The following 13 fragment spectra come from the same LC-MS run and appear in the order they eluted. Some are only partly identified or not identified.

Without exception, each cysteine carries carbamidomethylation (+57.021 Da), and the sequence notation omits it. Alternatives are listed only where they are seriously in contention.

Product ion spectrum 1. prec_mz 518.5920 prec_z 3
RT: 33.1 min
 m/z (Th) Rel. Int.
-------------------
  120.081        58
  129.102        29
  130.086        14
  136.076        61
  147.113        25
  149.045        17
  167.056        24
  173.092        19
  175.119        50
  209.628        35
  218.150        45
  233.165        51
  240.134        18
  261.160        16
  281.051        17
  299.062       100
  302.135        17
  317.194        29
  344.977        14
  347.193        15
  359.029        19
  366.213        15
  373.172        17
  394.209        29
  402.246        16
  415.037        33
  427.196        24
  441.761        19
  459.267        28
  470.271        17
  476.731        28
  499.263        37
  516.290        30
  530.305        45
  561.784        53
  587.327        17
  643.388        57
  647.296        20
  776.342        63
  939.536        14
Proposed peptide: unassigned

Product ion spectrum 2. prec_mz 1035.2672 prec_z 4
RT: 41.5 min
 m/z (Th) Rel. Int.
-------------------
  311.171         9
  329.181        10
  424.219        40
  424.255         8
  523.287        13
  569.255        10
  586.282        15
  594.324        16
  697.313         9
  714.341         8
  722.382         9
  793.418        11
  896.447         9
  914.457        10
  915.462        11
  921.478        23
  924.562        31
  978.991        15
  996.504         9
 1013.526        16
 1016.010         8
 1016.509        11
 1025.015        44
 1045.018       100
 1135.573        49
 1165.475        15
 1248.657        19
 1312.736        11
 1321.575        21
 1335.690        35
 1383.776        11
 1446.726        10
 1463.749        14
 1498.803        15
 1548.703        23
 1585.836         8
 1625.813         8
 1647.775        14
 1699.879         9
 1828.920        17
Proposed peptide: no reliable match

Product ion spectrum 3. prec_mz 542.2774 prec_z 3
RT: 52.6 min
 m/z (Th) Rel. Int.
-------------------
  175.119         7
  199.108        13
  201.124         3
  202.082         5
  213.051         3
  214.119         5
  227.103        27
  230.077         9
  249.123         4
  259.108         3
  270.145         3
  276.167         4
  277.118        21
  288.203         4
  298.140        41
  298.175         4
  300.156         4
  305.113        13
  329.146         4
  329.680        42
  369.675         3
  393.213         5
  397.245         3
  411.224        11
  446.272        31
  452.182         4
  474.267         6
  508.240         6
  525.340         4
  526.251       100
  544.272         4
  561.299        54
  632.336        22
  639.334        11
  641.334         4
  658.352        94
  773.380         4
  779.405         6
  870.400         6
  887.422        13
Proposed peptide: unassigned

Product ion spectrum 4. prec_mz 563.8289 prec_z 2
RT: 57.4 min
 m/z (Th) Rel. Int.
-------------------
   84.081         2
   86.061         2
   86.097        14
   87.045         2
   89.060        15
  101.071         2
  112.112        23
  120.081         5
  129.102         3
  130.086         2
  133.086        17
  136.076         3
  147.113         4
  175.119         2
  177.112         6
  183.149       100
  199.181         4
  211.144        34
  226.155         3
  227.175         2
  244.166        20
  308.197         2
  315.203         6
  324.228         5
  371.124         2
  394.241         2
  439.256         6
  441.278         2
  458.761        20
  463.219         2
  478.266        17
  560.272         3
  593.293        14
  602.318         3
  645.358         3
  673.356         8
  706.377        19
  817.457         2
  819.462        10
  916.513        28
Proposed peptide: unassigned

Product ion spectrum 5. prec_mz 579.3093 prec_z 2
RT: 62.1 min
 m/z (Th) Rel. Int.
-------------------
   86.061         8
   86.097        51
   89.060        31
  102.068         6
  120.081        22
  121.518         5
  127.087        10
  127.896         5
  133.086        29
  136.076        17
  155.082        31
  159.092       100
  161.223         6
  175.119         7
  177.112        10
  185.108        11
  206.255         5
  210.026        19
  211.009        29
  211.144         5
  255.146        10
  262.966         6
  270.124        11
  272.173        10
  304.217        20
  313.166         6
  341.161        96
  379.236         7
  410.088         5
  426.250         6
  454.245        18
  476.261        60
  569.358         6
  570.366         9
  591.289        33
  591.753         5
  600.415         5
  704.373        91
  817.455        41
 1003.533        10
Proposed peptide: not identified

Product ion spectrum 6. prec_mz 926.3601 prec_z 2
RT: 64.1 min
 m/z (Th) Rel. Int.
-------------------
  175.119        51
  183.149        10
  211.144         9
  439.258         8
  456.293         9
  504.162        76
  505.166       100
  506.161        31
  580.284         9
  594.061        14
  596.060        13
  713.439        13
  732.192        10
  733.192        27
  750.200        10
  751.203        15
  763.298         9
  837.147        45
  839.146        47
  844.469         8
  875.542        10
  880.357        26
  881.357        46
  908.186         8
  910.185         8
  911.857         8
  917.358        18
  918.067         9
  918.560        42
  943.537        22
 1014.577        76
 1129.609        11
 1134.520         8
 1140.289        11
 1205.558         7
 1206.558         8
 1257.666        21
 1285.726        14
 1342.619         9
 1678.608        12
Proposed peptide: no reliable match

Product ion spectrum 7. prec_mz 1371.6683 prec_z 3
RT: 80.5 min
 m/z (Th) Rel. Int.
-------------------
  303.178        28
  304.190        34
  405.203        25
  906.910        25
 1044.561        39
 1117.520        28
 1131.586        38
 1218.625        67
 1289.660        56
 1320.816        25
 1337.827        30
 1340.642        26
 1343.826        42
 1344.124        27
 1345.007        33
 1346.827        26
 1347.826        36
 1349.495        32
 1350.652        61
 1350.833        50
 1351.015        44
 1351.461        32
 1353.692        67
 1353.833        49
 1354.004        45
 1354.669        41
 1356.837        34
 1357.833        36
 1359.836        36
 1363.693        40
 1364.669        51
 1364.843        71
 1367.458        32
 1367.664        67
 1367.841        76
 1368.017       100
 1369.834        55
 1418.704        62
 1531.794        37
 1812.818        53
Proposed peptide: unidentified

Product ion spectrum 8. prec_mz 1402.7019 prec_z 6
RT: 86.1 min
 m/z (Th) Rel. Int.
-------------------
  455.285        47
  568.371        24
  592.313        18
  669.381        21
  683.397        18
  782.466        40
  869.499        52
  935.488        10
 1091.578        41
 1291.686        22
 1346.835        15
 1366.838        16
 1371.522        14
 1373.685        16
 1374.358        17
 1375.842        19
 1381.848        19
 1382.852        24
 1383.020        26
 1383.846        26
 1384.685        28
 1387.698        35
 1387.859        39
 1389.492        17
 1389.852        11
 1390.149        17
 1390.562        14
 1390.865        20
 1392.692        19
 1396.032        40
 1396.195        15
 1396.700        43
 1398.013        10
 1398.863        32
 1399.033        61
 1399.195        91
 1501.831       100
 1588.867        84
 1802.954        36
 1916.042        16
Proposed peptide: no confident match

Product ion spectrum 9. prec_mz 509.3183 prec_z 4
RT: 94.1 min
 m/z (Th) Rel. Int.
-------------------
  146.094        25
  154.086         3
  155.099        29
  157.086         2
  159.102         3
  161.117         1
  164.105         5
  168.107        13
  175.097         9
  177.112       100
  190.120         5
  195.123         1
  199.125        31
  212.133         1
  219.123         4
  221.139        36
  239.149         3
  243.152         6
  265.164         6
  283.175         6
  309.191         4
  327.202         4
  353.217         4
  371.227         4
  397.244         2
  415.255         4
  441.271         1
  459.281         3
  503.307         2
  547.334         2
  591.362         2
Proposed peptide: no confident match

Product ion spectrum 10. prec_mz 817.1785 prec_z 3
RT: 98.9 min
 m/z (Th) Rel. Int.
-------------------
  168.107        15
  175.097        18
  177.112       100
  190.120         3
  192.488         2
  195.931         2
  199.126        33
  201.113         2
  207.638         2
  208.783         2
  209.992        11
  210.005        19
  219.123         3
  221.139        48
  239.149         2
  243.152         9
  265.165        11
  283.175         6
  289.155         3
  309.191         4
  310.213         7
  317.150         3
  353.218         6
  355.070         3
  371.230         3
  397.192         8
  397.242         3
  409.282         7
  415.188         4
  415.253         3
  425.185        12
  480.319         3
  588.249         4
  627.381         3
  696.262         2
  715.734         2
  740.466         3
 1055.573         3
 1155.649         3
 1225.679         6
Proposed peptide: unknown

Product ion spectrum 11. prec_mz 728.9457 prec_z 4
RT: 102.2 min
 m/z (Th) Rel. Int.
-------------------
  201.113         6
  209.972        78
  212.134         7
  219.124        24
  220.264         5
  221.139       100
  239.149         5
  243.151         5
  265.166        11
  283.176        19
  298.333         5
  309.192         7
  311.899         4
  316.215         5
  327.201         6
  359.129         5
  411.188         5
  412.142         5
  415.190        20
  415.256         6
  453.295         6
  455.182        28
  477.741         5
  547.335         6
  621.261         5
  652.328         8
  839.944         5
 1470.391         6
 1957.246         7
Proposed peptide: no confident match

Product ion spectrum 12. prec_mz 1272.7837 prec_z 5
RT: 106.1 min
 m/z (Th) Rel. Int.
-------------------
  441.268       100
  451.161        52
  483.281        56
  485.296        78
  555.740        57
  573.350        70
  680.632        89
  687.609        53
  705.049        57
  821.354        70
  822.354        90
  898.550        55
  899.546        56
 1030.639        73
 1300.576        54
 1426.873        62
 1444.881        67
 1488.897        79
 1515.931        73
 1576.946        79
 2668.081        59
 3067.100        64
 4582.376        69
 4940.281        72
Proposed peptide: not identified

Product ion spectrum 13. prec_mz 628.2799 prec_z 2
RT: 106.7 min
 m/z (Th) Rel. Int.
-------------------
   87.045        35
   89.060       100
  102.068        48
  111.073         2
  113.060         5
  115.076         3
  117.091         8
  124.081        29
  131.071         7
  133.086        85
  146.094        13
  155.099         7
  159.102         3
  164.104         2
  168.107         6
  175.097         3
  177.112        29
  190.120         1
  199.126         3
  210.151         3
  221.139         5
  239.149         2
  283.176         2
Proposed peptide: unidentified

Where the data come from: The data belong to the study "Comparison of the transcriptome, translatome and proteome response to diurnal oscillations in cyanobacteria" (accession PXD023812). Organism of origin: Synechocystis sp. PCC 6803 substr. GT-I. The study asks why oscillating transcription under day-night cycles does not translate into oscillating protein levels in cyanobacteria. Synechocystis sp. PCC 6803 was grown in a turbidostat photobioreactor under an artificial sinusoidal day-night light regime and sampled at five diurnal time points in duplicate. The runs are the shotgun proteomics layer of a transcriptome, translatome and proteome comparison. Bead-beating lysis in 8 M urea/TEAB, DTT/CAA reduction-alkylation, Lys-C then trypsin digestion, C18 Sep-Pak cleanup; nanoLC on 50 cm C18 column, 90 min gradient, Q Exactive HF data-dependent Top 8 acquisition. The sample: strain: PCC 6803 substrain GT-I; material: cells; medium: BG-11; setting: turbidostat photobioreactor, artificial day-night light regime, 7% CO2. Digest: trypsin. Instrument used: Q Exactive HF. Fragmentation used: HCD.